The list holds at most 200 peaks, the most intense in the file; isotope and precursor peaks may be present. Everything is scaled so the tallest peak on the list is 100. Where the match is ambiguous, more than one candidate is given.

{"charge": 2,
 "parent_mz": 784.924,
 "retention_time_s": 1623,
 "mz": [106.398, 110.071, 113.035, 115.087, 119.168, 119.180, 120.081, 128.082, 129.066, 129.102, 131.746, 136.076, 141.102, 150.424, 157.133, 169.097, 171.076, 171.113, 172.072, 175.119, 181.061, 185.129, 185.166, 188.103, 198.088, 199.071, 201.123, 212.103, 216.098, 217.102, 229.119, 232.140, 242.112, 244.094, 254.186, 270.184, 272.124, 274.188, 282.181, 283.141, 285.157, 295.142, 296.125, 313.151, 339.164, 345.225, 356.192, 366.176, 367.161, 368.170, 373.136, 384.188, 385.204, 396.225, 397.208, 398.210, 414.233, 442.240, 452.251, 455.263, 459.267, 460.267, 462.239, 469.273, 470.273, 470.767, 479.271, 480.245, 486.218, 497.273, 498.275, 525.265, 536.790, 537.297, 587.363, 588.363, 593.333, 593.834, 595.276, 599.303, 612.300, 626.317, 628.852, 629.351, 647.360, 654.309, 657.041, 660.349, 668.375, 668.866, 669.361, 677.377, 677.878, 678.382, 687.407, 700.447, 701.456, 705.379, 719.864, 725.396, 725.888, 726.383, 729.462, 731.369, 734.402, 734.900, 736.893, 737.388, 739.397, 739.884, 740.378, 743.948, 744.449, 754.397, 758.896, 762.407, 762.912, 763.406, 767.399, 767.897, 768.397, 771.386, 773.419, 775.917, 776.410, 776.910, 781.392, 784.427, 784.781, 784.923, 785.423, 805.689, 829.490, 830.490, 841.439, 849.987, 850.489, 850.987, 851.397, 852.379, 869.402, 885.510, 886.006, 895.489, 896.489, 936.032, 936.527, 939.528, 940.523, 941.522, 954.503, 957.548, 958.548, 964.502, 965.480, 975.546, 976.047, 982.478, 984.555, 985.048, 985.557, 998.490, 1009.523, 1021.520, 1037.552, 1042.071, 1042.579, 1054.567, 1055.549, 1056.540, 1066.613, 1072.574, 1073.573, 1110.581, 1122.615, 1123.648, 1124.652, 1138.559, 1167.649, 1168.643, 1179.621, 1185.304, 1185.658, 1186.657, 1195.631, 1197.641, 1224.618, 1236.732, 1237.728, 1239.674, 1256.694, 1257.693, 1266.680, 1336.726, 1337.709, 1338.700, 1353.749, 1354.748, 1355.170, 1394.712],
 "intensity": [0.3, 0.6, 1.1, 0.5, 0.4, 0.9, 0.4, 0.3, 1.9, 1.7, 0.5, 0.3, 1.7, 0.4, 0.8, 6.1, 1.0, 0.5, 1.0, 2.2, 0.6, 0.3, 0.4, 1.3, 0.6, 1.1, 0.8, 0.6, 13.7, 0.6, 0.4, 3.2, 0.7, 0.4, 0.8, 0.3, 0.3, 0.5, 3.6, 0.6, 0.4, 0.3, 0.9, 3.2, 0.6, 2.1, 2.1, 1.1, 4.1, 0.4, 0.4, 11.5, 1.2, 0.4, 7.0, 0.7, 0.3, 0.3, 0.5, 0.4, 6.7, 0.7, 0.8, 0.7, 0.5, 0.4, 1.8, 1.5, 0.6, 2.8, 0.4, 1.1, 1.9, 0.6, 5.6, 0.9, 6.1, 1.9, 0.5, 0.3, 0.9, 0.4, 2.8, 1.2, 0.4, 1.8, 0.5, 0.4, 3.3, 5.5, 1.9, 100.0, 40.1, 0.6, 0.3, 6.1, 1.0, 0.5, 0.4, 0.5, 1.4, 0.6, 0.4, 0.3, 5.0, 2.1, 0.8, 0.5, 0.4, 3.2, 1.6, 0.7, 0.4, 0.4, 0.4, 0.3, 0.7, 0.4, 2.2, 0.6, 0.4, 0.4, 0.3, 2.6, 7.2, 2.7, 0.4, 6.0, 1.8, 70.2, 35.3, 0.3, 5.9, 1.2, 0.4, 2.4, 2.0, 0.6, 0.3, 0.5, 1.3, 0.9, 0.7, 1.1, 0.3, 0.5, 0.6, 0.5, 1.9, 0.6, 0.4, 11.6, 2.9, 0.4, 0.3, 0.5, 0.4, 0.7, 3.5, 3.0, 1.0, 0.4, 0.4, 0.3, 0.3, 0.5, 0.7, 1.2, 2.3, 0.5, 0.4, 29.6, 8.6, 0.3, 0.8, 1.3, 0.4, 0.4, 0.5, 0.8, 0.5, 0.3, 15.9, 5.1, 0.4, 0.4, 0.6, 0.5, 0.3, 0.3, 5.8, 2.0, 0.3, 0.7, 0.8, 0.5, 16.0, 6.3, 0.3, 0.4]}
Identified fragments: 175.119 is y1 +R; 232.140 is y2 +G; 345.225 is y3 +L; 459.267 is y4 +N; 587.363 is y5 +K; 700.447 is y6 +L; 829.490 is y7 +E; 957.548 is y8 +Q; 1072.574 is y9 +D; 536.790 is y9++; 1185.658 is y10 +I; 593.333 is y10++; 1256.694 is y11 +A; 628.852 is y11++; 1353.749 is y12 +P; 677.377 is y12++; 734.402 is y13++ +N; 216.098 is b2 +TN; 313.151 is b3 +P; 384.188 is b4 +A; 497.273 is b5 +I; 612.300 is b6 +D; 869.402 is b8 +QE; 982.478 is b9 +L; 1110.581 is b10 +K; 1224.618 is b11 +N; 1337.709 is b12 +L; 442.240 is y4-NH3; 939.528 is y8-H2O; 940.523 is y8-NH3; 470.767 is y8-NH3++; 1054.567 is y9-H2O; 1055.549 is y9-NH3; 1167.649 is y10-H2O; 1168.643 is y10-NH3; 1239.674 is y11-NH3; 1336.726 is y12-NH3; 668.375 is y12-H2O++; 668.866 is y12-NH3++; 725.396 is y13-H2O++; 725.888 is y13-NH3++; 198.088 is b2-H2O; 199.071 is b2-NH3; 295.142 is b3-H2O; 296.125 is b3-NH3; 366.176 is b4-H2O; 367.161 is b4-NH3; 480.245 is b5-NH3; 595.276 is b6-NH3; 851.397 is b8-H2O; 852.379 is b8-NH3; 660.349 is b12-H2O++; 188.103 is a2; 285.157 is a3; 356.192 is a4; 775.917 is parent-H2O++; 776.410 is parent-NH3++; 784.923 is parent++; 141.102 is int. PA-CO; 157.133 is int. AI-CO; 169.097 is int. PA; 171.113 is int. LG; 185.129 is int. AI; 201.123 is int. ID-CO; 212.103 is int. NP; 229.119 is int. ID; 244.094 is int. DQ; 282.181 is int. PAI; 283.141 is int. NPA; 373.136 is int. DQE; 396.225 is int. NPAI; 397.208 is int. PAID; 486.218 is int. IDQE; 525.265 is int. PAIDQ; 654.309 is int. PAIDQE; 217.102 is b2 isotope; 398.210 is int. PAID isotope; 460.267 is y4 isotope; 498.275 is b5 isotope; 537.297 is y9++ isotope; 588.363 is y5 isotope; 593.834 is y10++ isotope; 629.351 is y11++ isotope; 677.878 is y12++ isotope; 678.382 is y12++ 2nd isotope; 701.456 is y6 isotope; 734.900 is y13++ isotope; 776.910 is parent-NH3++ isotope; 785.423 is parent++ isotope; 830.490 is y7 isotope; 941.522 is y8-NH3 isotope; 958.548 is y8 isotope; 1073.573 is y9 isotope; 1186.657 is y10 isotope; 1257.693 is y11 isotope; 1354.748 is y12 isotope
What it could be:
1. TNPAIDQELKNLGR: 99%
Theoretical neutral mass: 1567.8318 Da
Bonds covered: 13 of 13
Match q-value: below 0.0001
From protein: Thiol:disulfide interchange protein-like protein (Amuc_0343, B2UMX6)
Taxon: Akkermansia muciniphila
Residues whose order the peaks leave open: none

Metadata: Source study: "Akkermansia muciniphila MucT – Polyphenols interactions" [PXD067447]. Sampled organism(s): Akkermansia muciniphila ATCC BAA-835. Proteolytic enzyme: trypsin. Tandem mass spectra were obtained on Orbitrap Exploris 480 by means of HCD fragmentation.